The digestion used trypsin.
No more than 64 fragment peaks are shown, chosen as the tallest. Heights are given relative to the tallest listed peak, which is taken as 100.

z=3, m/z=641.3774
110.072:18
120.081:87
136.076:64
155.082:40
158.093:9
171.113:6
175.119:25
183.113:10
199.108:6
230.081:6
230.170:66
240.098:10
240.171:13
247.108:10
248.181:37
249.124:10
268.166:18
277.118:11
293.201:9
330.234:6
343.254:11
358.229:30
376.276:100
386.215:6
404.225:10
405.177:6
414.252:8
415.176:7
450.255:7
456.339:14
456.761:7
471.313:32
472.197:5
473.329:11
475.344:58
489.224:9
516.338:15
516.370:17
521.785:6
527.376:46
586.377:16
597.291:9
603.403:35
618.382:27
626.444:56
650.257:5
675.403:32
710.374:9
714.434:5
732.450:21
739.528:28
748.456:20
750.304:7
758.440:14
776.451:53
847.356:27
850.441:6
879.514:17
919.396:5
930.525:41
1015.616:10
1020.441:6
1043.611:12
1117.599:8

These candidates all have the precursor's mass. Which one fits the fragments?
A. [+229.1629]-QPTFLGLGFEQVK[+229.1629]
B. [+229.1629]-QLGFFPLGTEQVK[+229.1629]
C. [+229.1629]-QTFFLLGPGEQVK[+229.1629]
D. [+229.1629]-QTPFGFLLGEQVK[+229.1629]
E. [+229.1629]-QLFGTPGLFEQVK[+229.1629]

[+229.1629]-QLFGTPGLFEQVK[+229.1629], choice E.

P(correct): 99%
Peak assignments:
| m/z | ion |
|---|---|
| 120.081 | imm(F) |
| 155.082 | internal PG |
| 171.113 | internal GL |
| 199.108 | internal TP |
| 230.170 | tag ion |
| 249.124 | internal FE-CO |
| 268.166 | internal PGL |
| 277.118 | internal FE |
| 330.234 | a1 |
| 358.229 | b1 |
| 376.276 | y1 |
| 405.177 | internal FEQ |
| 471.313 | b2 |
| 475.344 | y2 |
| 586.377 | y3-NH3 |
| 603.403 | y3 |
| 618.382 | b3 |
| 675.403 | b4 |
| 714.434 | y4-H2O |
| 732.450 | y4 |
| 748.456 | a5 |
| 758.440 | b5-H2O |
| 776.451 | b5 |
| 879.514 | y5 |
| 930.525 | b7 |
| 1015.616 | a8 |
| 1043.611 | b8 |
Likely co-fragmented peptide: [+229.1629]-LLAVLYTAPTC[+57.0215]GPC[+57.0215]R (3+, m/z 641.01): y1 175.119, b2 456.339, y4 489.224, b3 527.376, b4 626.444, b5 739.528, y6 750.304, y7 847.356